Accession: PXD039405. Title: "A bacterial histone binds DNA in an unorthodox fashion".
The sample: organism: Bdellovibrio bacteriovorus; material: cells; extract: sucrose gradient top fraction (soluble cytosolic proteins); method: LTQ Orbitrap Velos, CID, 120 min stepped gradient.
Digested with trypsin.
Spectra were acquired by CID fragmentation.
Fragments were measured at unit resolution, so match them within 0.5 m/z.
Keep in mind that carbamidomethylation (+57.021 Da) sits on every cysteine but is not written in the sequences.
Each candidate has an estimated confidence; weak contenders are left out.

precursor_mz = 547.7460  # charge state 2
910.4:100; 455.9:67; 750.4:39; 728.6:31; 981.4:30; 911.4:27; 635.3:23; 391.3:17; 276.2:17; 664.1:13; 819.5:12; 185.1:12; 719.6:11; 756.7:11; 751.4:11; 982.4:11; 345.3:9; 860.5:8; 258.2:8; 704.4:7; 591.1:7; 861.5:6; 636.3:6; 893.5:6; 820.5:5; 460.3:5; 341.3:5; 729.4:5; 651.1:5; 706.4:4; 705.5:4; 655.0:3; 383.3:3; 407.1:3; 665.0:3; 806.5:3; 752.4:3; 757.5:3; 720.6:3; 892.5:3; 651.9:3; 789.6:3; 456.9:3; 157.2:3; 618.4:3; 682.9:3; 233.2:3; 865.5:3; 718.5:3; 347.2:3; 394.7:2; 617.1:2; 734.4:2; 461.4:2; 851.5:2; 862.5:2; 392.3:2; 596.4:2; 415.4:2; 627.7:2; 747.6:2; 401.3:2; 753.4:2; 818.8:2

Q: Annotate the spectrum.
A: y2 (276.2), y3 (391.3), y5 (635.3), y6 (750.4), y7 (910.4), y7++ (455.9), y8 (981.4), b2 (185.1), b3 (345.3), b4 (460.3), b5 (591.1), b6 (704.4), b7 (819.5), y2-H2O (258.2), y5-NH3 (618.4), y7-H2O (892.5), y7-NH3 (893.5), a2 (157.2), y3 iso1 (392.3), y5 iso1 (636.3), b6 iso1 (705.5), y6 iso1 (751.4), b7 iso1 (820.5), y7 iso1 (911.4), y8 iso1 (982.4)

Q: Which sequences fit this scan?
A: IACDMIDEK - almost certain

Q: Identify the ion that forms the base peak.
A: That's y7 at m/z 910.4, in other words the last 7 residues (CDMIDEK), charge 1+.

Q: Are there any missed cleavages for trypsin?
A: No site was missed.